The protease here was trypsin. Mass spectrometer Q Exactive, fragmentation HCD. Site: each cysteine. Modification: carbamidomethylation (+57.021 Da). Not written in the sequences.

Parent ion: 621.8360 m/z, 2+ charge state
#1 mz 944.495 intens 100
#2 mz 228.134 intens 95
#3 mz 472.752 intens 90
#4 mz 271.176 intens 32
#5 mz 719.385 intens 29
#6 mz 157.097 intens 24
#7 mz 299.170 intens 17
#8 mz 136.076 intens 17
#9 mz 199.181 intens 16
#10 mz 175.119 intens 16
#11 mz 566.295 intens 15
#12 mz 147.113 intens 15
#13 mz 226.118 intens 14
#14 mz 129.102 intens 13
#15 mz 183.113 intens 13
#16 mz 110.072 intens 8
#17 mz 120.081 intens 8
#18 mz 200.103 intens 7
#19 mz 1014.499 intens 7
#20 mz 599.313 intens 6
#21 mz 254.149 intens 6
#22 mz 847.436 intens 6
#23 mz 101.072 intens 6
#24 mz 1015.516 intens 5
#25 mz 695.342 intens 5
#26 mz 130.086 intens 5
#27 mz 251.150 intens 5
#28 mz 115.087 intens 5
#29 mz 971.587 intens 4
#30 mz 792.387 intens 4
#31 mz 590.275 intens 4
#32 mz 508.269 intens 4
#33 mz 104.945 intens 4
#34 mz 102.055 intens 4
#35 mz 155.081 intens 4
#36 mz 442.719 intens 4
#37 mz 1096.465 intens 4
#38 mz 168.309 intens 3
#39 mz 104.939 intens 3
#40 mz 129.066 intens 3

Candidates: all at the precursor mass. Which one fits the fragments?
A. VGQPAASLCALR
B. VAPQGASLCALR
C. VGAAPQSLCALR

VGAAPQSLCALR, choice C. Matched b and y ions: 3 for A, 3 for B and 9 for C.

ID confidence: firm
Annotation: 101.072 imm Q, 129.066 int. GA, 129.102 a2, 157.097 b2, 175.119 y1, 200.103 int. GAA, 226.118 int. PQ, 228.134 b3, 271.176 y2-NH3, 299.170 b4, 472.752 y8 2+, 508.269 y9 2+, 719.385 y6, 847.436 y7, 944.495 y8